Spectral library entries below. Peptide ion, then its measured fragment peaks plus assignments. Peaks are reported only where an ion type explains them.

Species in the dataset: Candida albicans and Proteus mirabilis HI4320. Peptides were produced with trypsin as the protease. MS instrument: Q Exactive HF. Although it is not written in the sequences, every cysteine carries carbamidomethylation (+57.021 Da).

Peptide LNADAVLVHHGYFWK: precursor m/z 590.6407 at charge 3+
120.081[1.000] imm. F
129.102[0.622] y1-H2O+
130.086[0.441] y1-NH3+
136.076[0.381] imm. Y
147.113[0.503] y1+
159.092[0.380] imm. W
211.109[0.134] b2-NH3+
228.134[0.315] b2+
286.141[0.117] internal DAV
333.191[0.273] y2+
357.176[0.105] internal ADAV
480.256[0.114] y3+
700.341[0.215] y5+
837.402[0.264] y6+
974.463[0.182] y7+
P(correct): 99%

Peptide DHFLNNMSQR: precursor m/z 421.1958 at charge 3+
120.081[0.464] imm. F
158.092[0.204] y1-NH3+
175.118[1.000] y1+
225.098[0.112] a2+
253.093[0.423] b2+
286.150[0.100] y2-NH3+
303.177[0.142] y2+
390.208[0.558] y3+
400.161[0.269] b3+
P(correct): 98%

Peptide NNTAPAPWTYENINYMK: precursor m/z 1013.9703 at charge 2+
129.102[0.126] y1-H2O+
130.086[0.070] y1-NH3+
136.076[0.184] imm. Y
141.102[0.099] internal AP-CO
147.113[0.142] y1+
169.097[0.123] internal AP
212.066[0.234] b2-NH3+
228.133[0.081] internal NI
229.093[0.609] b2+
244.093[0.074] internal EN
256.144[0.132] internal PW-CO
278.113[0.097] internal NY
278.151[0.073] y2+
284.139[0.137] internal PW
312.129[1.000] b3-H2O+
330.141[0.261] b3+
383.167[0.204] b4-H2O+
555.256[0.143] y4+
668.337[0.091] y5+
677.287[0.094] internal PWTYE
782.378[0.111] y6+
1175.531[0.092] y9+
1458.671[0.105] y11+
P(correct): 99%

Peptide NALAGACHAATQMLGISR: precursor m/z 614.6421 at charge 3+
133.043[0.100] imm. C(cam)
158.092[1.000] a2+
175.119[0.409] y1+
186.088[0.567] b2+
242.150[0.135] internal LAG
271.179[0.098] a3+
282.143[0.124] b3-NH3+
299.172[0.386] b3+
432.256[0.357] y4+
545.338[0.171] y5+
676.379[0.156] y6+
804.436[0.153] y7+
905.477[0.223] y8+
976.524[0.386] y9+
1047.555[0.465] y10+
1184.602[0.121] y11+
P(correct): 99%

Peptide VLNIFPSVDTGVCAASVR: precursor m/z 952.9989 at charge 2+
120.081[0.313] imm. F
129.102[0.068] internal GV-CO
157.097[0.051] internal GV
175.119[0.199] y1+
185.091[0.070] internal PS
185.165[0.272] a2+
200.140[0.346] internal LN-CO
213.159[0.399] b2+
228.134[0.496] internal LN
233.164[0.048] internal IF-CO
261.158[0.070] internal IF
327.202[1.000] b3+
341.220[0.113] internal LNI
361.225[0.045] y3+
375.201[0.106] internal NIF
412.291[0.187] a4+
440.284[0.102] b4+
663.322[0.108] y6+
801.393[0.049] y8-H2O+
920.462[0.446] y9+
1035.490[0.160] y10+
1134.545[0.058] y11+
1221.584[0.096] y12+
1300.624[0.052] y13-H2O+
1318.645[0.900] y13+
1465.716[0.220] y14+
P(correct): 99%